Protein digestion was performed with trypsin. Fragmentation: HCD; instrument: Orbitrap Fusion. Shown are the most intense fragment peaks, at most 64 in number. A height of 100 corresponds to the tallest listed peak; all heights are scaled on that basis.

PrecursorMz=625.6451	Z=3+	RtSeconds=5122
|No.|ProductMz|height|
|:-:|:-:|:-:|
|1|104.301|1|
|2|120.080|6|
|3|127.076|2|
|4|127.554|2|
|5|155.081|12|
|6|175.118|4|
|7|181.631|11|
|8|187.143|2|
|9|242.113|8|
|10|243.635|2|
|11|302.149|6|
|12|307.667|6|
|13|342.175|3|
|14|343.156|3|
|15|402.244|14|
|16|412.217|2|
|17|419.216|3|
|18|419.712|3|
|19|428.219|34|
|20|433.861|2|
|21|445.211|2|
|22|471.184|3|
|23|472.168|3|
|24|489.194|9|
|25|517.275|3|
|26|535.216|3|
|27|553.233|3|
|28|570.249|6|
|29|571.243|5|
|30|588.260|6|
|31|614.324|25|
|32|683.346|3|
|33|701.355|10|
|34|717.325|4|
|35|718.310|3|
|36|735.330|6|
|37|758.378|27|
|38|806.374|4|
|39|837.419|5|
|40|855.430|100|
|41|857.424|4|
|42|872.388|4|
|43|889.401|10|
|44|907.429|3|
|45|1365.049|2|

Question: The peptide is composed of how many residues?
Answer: It contains 18 residues.

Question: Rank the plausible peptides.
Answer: SGTNEVFATLPGSPDNIR - firm, 99%

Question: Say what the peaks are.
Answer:
120.080 → imm. F
155.081 → internal-PG
175.118 → y1
242.113 → internal-PGS
307.667 → y5++
342.175 → y6-H2O++
402.244 → y3
419.216 → y8-H2O++
419.712 → y8-NH3++
428.219 → y8++
471.184 → b5-H2O
472.168 → b5-NH3
489.194 → b5
517.275 → y4
570.249 → b6-H2O
571.243 → b6-NH3
588.260 → b6
614.324 → y5
683.346 → y6-H2O
701.355 → y6
717.325 → b7-H2O
718.310 → b7-NH3
735.330 → b7
758.378 → y7
806.374 → b8
837.419 → y8-H2O
855.430 → y8
857.424 → y16-NH3++
889.401 → b9-H2O

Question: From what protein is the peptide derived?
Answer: Protein STRICTOSIDINE SYNTHASE-LIKE 8 (SSL8, Q9M1J7), residues 248 to 265 (other genes whose proteins hold it: 1).